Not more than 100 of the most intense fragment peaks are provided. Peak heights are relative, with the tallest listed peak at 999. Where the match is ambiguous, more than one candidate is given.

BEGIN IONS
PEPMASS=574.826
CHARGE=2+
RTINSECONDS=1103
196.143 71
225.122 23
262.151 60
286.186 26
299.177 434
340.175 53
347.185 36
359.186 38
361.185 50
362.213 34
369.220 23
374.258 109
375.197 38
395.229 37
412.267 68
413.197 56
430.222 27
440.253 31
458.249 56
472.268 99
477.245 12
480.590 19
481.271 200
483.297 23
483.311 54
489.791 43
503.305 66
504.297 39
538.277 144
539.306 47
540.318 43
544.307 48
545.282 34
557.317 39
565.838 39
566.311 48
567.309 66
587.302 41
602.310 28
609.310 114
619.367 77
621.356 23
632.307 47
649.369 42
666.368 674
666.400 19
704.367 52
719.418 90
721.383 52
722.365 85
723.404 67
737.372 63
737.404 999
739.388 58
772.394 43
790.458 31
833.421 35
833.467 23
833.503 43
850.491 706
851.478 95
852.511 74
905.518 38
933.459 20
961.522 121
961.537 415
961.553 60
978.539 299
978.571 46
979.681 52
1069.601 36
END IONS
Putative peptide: AVQIAYEARK
P(correct): 99%
Mods: none
Chemical formula: C51H85N15O15
Theoretical neutral mass: 1147.6350 Da
Share of listed intensity explained: 56%
Neutral mass: 1147.637 Da
Stretches of unproven order: A8-K10
Fragment matches:
y2-NH3 286.186
b3 299.177
y3 374.258
b4-NH3 395.229
b4 412.267
internal IAYE 477.245
y8-NH3(2+) 481.271
b5 483.297
y4 503.305
y9(2+) 539.306
parent-H2O(2+) 565.838
parent-NH3(2+) 566.311
y5 666.368
y6 737.404
y7-NH3 833.467
y7 850.491
y8-NH3 961.522
y8 978.539

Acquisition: Sample origin: Arabidopsis thaliana. The sample: material: seedlings; time: 10 days; extract: anti-GFP immunoprecipitation. The digestion used trypsin. For these measurements the instrument was timsTOF Pro and fragmentation was done by CID.